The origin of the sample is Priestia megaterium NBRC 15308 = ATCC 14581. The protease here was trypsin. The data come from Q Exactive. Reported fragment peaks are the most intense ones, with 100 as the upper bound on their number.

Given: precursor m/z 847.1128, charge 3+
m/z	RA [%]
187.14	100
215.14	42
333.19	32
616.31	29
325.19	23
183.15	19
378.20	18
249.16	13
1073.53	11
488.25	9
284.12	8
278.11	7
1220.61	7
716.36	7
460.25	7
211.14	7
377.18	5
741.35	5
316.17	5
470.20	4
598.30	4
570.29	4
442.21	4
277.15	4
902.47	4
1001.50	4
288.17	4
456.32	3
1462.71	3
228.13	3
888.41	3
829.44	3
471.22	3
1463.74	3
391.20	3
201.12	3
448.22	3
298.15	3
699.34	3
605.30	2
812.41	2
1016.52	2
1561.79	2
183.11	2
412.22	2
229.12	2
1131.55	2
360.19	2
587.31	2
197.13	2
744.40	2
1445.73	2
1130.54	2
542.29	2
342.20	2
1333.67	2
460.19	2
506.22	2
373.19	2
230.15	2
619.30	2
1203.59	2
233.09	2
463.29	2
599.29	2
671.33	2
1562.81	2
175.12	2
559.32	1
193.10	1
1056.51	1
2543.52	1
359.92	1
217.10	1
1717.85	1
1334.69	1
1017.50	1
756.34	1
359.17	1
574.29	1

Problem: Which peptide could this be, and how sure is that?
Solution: TIYLPINYVELFGNGTKPADWK
Certainty: 99%

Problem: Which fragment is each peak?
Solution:
333.19	y2
448.22	y3
616.31	y5
744.40	y6
902.47	y8
1016.52	y9
1073.53	y10
1220.61	y11
1333.67	y12
1462.71	y13
1561.79	y14
215.14	b2
378.20	b3
316.17	y2-17
598.30	y5-18
599.29	y5-17
1056.51	y10-17
1203.59	y11-17
1445.73	y13-17
197.13	b2-18
360.19	b3-18
187.14	a2
183.15	internal-LP-28
201.12	internal-VE-28
211.14	internal-LP
228.13	internal-IN
229.12	internal-VE
230.15	internal-TK
249.16	internal-IY-28
277.15	internal-IY
278.11	internal-NY
284.12	internal-PAD
325.19	internal-PIN
377.18	internal-NYV
391.20	internal-INY
412.22	internal-KPAD
470.20	internal-PADW
488.25	internal-PINY
506.22	internal-NYVE
587.31	internal-PINYV

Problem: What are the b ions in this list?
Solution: b2 and b3.

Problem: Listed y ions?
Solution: y2, y3, y5, y6, y8, y9, y10, y11, y12, y13 and y14.